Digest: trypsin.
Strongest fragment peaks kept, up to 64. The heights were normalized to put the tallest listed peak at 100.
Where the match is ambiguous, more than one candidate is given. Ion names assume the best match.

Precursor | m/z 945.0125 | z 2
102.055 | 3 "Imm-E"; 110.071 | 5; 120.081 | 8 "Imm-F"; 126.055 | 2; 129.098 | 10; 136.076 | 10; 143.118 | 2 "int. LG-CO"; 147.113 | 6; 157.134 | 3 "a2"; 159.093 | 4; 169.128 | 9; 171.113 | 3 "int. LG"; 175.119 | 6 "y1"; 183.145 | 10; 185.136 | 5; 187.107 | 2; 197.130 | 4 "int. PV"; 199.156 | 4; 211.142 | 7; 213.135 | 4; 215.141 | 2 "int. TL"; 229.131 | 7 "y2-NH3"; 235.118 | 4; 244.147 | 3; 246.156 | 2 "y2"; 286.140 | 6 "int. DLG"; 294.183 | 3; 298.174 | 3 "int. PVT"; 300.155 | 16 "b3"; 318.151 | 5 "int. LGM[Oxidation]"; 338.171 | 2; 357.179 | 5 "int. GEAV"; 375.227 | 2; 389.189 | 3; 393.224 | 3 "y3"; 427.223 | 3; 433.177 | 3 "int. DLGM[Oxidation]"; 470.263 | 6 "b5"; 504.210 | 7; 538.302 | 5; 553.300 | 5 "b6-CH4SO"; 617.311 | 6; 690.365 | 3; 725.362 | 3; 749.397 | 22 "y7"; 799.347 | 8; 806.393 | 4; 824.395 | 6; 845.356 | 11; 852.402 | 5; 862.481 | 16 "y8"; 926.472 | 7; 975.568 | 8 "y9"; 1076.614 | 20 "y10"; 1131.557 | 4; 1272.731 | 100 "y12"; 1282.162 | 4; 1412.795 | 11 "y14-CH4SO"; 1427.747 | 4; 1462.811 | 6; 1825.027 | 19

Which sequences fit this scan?
ALDLGM[Oxidation]PVTLIGEAVFAR [99%]